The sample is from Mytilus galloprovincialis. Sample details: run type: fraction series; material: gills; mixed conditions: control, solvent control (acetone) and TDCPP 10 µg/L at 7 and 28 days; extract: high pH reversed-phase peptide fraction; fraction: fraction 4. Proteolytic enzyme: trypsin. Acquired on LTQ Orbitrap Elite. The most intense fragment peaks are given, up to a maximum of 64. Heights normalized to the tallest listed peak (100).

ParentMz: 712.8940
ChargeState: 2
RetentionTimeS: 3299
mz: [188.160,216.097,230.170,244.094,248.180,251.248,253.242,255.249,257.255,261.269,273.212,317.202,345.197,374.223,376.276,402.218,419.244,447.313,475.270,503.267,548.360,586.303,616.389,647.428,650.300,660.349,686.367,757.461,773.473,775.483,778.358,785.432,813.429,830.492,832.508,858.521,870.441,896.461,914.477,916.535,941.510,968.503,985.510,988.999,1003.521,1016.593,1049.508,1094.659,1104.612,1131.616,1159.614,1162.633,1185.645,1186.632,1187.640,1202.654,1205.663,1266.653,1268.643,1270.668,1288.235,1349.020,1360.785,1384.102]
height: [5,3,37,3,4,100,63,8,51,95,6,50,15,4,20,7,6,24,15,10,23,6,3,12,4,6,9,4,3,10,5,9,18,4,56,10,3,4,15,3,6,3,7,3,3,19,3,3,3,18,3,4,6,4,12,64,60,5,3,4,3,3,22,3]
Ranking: {"(+229.16)-DGTM(+15.99)QVTAK(+229.16)": 0.99}
Error: -0.9 ppm
Cleavages seen: 8 of 8
Fragment assignments: 230.170 is cleaved tag, 317.202 is a1, 345.197 is b1, 374.223 is a2, 376.276 is y1, 402.218 is b2, 447.313 is y2, 475.270 is a3, 503.267 is b3, 548.360 is y3, 586.303 is b4-CH4SO, 647.428 is y4, 650.300 is b4, 775.483 is y5, 778.358 is b5, 813.429 is b6-CH4SO, 858.521 is y6-CH4SO, 914.477 is b7-CH4SO, 985.510 is b8-CH4SO, 1016.593 is y8-CH4SO, 1049.508 is b8